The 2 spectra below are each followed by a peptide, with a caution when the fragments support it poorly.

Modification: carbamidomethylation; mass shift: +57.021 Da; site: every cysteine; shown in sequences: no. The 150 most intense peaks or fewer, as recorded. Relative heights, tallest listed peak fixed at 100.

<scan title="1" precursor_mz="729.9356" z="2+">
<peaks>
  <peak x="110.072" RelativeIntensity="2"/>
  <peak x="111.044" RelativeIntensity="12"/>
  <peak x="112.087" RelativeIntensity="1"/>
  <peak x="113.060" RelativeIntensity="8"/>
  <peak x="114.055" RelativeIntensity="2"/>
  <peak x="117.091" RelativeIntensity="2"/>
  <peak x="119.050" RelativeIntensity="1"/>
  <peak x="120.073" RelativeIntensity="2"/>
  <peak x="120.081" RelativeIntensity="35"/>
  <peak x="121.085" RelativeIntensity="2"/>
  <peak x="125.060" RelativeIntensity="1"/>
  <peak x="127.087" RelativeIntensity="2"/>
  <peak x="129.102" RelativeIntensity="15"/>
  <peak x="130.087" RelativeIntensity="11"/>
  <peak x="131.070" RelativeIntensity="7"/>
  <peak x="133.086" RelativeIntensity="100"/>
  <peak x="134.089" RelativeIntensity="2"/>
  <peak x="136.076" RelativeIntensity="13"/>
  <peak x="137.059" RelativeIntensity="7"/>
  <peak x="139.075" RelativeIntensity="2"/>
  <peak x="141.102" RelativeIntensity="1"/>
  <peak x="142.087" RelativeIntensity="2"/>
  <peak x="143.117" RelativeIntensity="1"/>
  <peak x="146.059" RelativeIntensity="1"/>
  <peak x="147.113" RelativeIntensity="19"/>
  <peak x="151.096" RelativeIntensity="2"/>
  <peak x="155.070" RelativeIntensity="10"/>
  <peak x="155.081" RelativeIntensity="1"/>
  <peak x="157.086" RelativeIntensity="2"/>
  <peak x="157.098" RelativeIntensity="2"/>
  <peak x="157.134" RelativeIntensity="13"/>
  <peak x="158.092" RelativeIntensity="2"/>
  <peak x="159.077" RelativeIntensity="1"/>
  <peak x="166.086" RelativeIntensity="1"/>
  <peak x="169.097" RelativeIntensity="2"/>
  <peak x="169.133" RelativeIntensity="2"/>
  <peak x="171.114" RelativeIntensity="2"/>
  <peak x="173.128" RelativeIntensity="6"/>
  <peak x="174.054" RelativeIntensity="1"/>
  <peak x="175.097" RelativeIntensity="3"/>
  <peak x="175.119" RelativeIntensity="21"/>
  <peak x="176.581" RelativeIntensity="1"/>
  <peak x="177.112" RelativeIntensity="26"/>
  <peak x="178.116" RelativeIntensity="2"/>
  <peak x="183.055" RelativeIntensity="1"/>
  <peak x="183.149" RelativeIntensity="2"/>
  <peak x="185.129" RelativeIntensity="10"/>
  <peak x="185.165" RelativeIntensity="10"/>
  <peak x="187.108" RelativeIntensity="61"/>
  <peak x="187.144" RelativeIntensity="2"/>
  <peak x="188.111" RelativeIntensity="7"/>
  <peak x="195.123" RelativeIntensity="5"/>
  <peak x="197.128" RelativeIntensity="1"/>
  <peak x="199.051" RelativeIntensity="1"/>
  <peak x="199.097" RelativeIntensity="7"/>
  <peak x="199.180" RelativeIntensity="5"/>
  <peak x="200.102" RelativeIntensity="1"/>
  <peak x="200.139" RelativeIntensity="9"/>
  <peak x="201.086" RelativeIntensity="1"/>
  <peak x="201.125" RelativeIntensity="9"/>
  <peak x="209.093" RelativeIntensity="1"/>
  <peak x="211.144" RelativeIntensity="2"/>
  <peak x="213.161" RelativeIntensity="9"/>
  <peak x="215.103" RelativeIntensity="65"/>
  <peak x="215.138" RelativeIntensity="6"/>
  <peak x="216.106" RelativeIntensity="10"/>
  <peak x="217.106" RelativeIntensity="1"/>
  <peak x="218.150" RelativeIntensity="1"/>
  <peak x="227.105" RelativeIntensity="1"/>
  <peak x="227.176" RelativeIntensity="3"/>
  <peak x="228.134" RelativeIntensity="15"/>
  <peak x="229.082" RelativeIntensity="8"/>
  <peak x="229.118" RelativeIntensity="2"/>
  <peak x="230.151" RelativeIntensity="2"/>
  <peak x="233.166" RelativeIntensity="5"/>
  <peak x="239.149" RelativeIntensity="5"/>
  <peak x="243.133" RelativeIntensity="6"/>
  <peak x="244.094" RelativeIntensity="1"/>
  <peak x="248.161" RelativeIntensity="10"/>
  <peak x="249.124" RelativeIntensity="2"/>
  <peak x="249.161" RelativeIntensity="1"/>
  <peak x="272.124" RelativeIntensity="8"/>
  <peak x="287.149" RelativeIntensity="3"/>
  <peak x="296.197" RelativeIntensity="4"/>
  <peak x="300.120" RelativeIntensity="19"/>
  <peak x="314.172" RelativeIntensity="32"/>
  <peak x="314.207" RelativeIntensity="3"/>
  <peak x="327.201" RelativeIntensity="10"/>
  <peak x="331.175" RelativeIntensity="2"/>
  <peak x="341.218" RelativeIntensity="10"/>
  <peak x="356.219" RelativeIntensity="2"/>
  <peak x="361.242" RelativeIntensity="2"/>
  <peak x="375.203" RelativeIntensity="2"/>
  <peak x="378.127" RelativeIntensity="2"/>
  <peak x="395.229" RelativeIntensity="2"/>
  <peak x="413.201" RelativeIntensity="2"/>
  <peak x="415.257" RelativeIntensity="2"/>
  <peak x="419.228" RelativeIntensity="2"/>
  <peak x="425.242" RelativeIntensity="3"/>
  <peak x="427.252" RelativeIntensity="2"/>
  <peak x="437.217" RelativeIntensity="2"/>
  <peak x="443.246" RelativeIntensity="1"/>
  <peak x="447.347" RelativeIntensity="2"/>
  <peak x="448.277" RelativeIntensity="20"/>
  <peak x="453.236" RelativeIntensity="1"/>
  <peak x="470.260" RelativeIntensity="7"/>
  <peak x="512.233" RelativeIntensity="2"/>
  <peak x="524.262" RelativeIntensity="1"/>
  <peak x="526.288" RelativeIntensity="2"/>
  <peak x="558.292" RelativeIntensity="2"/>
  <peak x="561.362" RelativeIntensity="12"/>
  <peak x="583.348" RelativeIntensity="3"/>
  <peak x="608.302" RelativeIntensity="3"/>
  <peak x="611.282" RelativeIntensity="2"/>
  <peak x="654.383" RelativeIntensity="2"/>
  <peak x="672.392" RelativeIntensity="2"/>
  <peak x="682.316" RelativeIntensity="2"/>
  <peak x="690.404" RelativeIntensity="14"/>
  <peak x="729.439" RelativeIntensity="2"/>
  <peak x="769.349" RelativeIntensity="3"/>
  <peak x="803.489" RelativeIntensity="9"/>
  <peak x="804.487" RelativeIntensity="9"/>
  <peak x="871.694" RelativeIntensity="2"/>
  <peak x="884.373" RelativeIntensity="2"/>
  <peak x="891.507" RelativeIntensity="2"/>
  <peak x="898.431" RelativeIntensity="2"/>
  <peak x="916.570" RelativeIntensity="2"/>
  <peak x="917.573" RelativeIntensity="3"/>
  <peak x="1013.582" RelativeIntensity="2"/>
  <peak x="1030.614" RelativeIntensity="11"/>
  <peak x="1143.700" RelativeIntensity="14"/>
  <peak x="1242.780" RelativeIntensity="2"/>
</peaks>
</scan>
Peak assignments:
b2 215.10
a2 187.11
b3 314.17
y4 448.28
y1 147.11
y1-H2O 129.10
y6 690.40
y10 1143.70
y5 561.36
y1-NH3 130.09
y9 1030.61
internal-LNL 341.22
b2 isotope 216.11
y2 248.16
internal-VLN 327.20
y7 isotope 804.49
y7 803.49
internal-NLIE 470.26
a2 isotope 188.11
internal-ISL-H2O 296.20
internal-ISL 314.21
y8 isotope 917.57
y8 916.57
internal-LIE 356.22
internal-ISLT 415.26
y3 361.24
b4 427.25
y9-NH3 1013.58
y6-H2O 672.39
b6 654.38
y2-H2O 230.15
y2 isotope 249.16
Rank 1: DVVLNLIEISLTK isolated at M+2 (firm)
PTMs: none
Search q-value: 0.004
Observed mass: 1457.857 Da (M+2 peak)

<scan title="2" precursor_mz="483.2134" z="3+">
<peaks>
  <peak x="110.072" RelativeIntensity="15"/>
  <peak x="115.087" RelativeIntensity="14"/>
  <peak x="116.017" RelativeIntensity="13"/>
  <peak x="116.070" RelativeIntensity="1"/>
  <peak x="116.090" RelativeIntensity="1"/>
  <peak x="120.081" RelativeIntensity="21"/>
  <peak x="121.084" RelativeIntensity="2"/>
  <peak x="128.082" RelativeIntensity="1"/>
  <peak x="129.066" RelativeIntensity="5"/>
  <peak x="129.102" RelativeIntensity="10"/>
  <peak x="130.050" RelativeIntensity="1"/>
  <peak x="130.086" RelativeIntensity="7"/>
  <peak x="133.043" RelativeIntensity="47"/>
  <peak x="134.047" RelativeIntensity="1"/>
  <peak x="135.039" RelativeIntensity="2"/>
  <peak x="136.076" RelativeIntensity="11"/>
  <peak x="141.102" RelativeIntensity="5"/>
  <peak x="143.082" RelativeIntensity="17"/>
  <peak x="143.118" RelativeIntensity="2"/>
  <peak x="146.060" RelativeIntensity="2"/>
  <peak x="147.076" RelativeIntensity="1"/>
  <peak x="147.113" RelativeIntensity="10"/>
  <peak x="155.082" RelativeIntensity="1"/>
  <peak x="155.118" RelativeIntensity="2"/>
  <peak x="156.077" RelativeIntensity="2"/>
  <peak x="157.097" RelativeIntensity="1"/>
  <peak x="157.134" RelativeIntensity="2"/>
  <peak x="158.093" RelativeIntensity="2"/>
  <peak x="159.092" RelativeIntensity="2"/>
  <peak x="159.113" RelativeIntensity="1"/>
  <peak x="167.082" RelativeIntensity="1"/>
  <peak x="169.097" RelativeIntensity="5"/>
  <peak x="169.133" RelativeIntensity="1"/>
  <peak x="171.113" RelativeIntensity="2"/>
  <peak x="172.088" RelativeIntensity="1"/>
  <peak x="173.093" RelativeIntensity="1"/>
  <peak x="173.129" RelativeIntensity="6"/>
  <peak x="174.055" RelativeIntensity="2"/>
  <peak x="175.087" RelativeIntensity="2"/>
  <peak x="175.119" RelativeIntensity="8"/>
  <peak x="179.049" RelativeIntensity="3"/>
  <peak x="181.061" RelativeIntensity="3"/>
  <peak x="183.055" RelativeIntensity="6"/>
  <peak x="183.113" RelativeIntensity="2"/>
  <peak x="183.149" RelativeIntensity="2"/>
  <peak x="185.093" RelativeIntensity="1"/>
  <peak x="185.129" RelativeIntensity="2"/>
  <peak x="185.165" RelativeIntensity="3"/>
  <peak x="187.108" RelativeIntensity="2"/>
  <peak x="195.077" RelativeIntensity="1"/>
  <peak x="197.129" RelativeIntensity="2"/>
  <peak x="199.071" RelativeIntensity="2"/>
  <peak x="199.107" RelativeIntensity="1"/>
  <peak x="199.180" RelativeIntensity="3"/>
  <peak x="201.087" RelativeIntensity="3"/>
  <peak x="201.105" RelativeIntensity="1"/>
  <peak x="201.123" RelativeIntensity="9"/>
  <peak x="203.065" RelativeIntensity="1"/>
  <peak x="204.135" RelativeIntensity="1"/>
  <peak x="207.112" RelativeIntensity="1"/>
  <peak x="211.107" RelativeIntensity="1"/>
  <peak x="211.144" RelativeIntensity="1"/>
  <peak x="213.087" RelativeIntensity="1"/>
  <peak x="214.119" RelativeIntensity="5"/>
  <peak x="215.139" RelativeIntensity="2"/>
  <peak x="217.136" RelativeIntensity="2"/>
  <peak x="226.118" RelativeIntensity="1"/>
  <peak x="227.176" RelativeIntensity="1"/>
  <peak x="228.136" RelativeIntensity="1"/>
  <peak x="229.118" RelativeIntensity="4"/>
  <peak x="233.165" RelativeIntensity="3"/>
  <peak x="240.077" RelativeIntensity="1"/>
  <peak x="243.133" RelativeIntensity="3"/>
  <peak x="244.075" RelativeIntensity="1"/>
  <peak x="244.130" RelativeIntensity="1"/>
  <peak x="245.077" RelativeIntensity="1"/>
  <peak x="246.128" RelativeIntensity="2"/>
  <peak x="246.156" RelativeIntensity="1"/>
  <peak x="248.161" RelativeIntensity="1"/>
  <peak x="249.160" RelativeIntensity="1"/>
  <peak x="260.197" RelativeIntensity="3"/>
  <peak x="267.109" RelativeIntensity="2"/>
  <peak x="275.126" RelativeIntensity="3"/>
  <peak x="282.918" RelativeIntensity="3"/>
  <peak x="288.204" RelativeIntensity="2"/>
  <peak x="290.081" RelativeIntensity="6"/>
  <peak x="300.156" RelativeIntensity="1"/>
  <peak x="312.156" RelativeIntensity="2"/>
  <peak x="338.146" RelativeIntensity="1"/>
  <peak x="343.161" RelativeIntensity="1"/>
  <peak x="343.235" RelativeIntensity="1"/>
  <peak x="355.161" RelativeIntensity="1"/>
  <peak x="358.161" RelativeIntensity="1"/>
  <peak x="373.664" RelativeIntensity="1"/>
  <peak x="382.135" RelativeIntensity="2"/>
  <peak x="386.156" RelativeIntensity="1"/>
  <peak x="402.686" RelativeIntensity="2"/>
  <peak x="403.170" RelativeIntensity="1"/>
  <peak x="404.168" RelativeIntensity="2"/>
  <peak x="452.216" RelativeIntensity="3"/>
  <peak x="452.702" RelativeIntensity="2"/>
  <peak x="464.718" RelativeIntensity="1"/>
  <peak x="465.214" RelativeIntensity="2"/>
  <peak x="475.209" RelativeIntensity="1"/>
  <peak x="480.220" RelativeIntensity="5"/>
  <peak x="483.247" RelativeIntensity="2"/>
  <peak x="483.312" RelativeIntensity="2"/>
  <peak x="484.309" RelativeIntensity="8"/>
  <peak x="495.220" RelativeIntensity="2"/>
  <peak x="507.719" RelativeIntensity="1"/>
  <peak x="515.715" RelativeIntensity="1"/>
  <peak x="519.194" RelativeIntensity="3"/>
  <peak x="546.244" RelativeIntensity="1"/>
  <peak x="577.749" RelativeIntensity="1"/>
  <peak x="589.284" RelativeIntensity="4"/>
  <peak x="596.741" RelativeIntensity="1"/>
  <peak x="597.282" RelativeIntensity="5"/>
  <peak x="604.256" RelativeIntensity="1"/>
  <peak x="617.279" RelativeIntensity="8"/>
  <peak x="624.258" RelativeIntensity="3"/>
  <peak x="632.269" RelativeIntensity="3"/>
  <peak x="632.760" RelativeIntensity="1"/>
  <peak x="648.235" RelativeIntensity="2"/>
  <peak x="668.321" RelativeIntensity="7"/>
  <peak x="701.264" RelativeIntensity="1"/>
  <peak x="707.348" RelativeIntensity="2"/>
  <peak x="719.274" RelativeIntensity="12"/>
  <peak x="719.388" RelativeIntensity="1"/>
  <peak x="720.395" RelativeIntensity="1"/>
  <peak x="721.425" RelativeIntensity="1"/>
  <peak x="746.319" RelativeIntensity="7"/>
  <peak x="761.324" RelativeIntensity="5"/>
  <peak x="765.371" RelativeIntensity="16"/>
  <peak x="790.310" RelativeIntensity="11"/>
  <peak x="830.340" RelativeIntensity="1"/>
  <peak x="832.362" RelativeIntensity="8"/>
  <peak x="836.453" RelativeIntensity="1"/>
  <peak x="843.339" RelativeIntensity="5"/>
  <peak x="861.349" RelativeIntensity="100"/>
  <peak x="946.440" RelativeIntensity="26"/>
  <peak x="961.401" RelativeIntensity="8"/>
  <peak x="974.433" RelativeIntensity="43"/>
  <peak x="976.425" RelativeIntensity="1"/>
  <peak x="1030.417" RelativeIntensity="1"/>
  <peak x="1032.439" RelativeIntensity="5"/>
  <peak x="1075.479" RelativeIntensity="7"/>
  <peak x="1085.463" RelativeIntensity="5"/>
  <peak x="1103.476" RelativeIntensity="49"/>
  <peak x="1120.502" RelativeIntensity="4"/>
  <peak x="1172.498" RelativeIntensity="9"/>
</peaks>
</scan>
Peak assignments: -
Rank 1: no peptide assigned
Observed mass: 1446.618 Da

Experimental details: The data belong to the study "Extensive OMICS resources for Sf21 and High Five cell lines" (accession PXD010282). Organisms in this study: Spodoptera frugiperda and Trichoplusia ni. Recorded for this sample: strain: Sf21; material: cells; extract: tryptic peptides, high pH reversed-phase prefractionated; method: MaxQuant Andromeda peak list, HCD FTMS. Proteins were proteolysed with trypsin. Charge deconvolution was applied to those fragments whose charge was readable.